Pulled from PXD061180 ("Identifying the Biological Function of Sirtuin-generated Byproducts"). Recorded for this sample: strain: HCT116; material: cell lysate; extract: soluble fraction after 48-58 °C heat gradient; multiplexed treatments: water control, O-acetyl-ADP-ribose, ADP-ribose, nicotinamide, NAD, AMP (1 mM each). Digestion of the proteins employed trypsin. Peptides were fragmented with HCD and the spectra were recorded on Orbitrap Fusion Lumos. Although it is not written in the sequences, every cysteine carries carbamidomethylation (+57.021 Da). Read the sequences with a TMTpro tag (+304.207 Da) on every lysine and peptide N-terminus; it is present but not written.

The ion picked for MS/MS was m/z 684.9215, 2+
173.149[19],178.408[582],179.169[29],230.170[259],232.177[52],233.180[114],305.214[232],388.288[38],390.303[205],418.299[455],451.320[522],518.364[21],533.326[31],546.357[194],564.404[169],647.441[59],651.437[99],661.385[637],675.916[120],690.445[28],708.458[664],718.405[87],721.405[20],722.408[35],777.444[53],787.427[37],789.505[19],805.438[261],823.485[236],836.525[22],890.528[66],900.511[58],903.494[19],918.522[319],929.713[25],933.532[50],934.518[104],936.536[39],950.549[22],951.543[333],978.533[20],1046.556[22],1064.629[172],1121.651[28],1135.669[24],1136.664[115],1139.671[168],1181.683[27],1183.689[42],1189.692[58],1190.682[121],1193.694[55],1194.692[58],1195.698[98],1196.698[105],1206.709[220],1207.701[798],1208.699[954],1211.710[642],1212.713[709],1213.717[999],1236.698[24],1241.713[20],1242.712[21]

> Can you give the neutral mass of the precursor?
Using (m/z − 1.00728) × 2, the mass is 1367.828 Da.

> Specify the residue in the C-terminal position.
Residue: lysine (K).

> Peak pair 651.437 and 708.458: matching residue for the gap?
That is a gap of 57.021, so it matches glycine (G) (residue mass 57.021).

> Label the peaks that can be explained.
451.320 -> y1, 564.404 -> y2, 651.437 -> y3, 708.458 -> y4, 823.485 -> y5, 951.543 -> y6, 418.299 -> b1, 546.357 -> b2, 661.385 -> b3, 718.405 -> b4, 805.438 -> b5, 918.522 -> b6, 690.445 -> y4-H2O, 933.532 -> y6-H2O, 934.518 -> y6-NH3, 787.427 -> b5-H2O, 900.511 -> b6-H2O, 390.303 -> a1, 518.364 -> a2, 777.444 -> a5, 890.528 -> a6, 675.916 -> p-H2O++, 305.214 -> whole tag

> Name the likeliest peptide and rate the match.
LQDGSIK
Match confidence: 0.99
Not ruled out: n/a

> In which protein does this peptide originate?
Protein-L-isoaspartate(D-aspartate) O-methyltransferase (PCMT1, P22061), residues 198 to 204.